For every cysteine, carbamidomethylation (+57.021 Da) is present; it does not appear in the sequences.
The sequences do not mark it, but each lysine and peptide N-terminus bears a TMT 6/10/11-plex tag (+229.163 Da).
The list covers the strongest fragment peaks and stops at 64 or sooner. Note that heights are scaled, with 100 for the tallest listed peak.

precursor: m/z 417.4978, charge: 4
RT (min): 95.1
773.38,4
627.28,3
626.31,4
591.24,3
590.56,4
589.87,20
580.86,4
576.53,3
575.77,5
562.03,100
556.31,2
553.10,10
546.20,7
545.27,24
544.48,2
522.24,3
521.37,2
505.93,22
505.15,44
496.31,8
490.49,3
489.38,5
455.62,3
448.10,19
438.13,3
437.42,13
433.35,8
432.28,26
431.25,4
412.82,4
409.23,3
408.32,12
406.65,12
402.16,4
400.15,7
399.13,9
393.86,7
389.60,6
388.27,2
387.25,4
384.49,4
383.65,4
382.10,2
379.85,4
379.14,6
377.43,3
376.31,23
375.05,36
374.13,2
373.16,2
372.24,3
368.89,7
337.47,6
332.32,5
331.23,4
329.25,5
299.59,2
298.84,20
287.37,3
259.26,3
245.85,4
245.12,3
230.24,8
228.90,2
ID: TTILDHMHLK
Match confidence: firm
Modifications: only the fixed ones; Backbone bonds with an ion: 7 of 9; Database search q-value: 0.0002; Measured neutral mass: 1665.962 Da; Order not shown by the fragments: H6-H8
Marked peaks: 376.31 (y1); 489.38 (y2); 448.10 (y5 2+); 505.15 (y6 2+); 562.03 (y7 2+); 375.05 (y7 3+); 331.23 (b1); 432.28 (b2); 545.27 (b3); 773.38 (b5); 589.87 (b8 2+); 553.10 (y7-H2O 2+); 377.43 (y1 M+1); 433.35 (b2 M+1); 546.20 (b3 M+1)

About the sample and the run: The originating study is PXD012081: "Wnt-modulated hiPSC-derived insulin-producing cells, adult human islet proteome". The sample was sourced from Homo sapiens. Cleavage enzyme: trypsin. Run on Orbitrap Fusion, fragmented with CID. Low-resolution MS/MS; allow 0.5 m/z on fragment masses.